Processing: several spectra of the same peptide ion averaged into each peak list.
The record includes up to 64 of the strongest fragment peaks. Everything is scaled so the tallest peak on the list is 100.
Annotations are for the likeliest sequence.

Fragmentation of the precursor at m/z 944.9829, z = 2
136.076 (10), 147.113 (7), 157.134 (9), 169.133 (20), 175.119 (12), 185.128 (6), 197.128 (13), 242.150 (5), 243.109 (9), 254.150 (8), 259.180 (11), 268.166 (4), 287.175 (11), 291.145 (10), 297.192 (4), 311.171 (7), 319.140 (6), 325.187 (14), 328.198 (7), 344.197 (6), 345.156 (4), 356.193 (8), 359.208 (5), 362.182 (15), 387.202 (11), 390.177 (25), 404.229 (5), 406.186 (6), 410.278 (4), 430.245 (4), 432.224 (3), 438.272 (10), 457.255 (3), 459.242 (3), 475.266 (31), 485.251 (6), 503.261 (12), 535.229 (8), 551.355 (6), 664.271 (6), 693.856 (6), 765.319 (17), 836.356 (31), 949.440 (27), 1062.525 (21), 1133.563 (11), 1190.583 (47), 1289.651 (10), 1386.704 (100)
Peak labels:
y1: 175.119
y3: 406.186
y4: 535.229
y5: 664.271
y6: 765.319
y7: 836.356
y8: 949.440
y9: 1062.525
y10: 1133.563
y11: 1190.583
y12: 1289.651
y13: 1386.704
y13^2: 693.856
b2: 185.128
b3: 242.150
b5: 356.193
b6: 503.261
b6-18: 485.251
a2: 157.134
a5: 328.198
a6: 475.266
PV-28 internal: 169.133
PV internal: 197.128
PVG internal: 254.150
GGGF internal: 319.140
PVGA internal: 325.187
FPV internal: 344.197
PVGAL internal: 438.272
PVGALL internal: 551.355
Assignment: ALGGGFPVGALLATEEC(cam)AR, 0.99
Molecular formula: C82H133N23O26S
Intensity explained: 75%
Protein: Succinylornithine transaminase (astC, P77581)
Protein positions: 253-271

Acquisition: Sample origin: Escherichia coli. Ions fragmented via HCD.